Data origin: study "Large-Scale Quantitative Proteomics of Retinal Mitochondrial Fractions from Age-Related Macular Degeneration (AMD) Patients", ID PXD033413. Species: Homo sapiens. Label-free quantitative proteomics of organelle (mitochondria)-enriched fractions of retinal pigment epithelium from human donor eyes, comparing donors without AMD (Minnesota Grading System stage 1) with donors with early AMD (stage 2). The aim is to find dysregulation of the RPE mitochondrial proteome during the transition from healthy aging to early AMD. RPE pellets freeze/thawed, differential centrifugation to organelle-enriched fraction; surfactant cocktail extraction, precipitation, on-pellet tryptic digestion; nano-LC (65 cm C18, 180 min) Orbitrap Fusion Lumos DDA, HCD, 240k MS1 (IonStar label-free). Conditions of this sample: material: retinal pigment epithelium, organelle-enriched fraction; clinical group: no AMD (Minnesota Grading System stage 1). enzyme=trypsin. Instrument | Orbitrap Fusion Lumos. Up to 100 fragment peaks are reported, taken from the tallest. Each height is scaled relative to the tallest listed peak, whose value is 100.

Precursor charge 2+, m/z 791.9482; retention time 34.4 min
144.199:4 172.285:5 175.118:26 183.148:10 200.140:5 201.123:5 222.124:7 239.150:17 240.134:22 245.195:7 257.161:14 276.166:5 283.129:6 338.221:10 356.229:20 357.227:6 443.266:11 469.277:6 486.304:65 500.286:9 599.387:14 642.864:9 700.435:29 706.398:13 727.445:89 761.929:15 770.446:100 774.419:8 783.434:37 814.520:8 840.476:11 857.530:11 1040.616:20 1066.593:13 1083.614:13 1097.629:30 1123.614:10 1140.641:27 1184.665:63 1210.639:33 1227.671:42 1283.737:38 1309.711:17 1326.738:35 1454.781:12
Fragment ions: y1 +R = 175.12, y2 +T = 276.17, y4 +PI = 486.30, y5 +I = 599.39, y6 +T = 700.44, y7 +R[Deamidated] = 857.53, y9 +PE = 1083.61, y10 +G = 1140.64, y11 +S = 1227.67, y12 +V = 1326.74, y13 +Q = 1454.78, b2 +KQ = 257.16, b3 +V = 356.23, b4 +S = 443.27, b5 +G = 500.29, y4-NH3 = 469.28, y9-NH3 = 1066.59, y10-NH3 = 1123.61, y11-NH3 = 1210.64, y12-NH3 = 1309.71, b2-H2O = 239.15, b2-NH3 = 240.13, b3-H2O = 338.22, p-NH3++ = 783.43
Best candidate: KQVSGPER[Deamidated]TIPITR
Confidence in the match: 0.90
Next best: n/a
PTMs: citrullination on R8; Formula: C68H119N21O22; Calculated mass: 1581.8839 Da; Precursor error: -1.3 ppm; Backbone bonds with an ion: 11 of 13